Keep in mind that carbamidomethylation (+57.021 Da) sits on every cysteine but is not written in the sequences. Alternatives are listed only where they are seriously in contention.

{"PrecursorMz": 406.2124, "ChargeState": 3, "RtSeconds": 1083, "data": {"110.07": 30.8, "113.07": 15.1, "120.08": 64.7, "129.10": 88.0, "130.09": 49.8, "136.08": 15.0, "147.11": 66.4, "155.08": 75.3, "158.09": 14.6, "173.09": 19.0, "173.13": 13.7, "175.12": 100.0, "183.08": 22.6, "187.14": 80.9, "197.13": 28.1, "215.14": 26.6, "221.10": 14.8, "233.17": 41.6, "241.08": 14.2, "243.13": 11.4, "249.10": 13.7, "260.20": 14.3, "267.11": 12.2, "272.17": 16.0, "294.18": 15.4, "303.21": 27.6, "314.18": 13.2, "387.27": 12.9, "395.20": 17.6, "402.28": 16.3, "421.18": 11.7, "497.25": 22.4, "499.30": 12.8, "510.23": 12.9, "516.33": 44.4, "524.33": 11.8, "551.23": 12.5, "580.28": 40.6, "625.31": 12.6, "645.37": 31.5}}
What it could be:
1) EAEELENVKR (high, 99%)
Calculated monoisotopic mass: 1215.6095 Da
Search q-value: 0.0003
Source protein: Uncharacterized protein C7orf57 homolog (Gm11992, Q5SS90)
Protein positions: 159-168
Taxon: Mus musculus
Measured neutral mass: 1215.615 Da
Stretches of unproven order: E1-L5
What each peak is:
  158.09 y1-NH3
  173.09 a2
  175.12 y1
  183.08 b2-H2O
  303.21 y2
  314.18 y5-H2O 2+
  402.28 y3
  499.30 y4-NH3
  516.33 y4
  645.37 y5

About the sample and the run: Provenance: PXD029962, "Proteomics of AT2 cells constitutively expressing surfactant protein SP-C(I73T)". Organism of origin: Mus musculus. Sample details: strain: C57BL/6J; material: isolated lung alveolar type 2 cells; genotype: Sftpc I73T knock-in (I73T/CreERT). enzyme=trypsin. Fragment spectra were generated by HCD and measured on Q Exactive HF.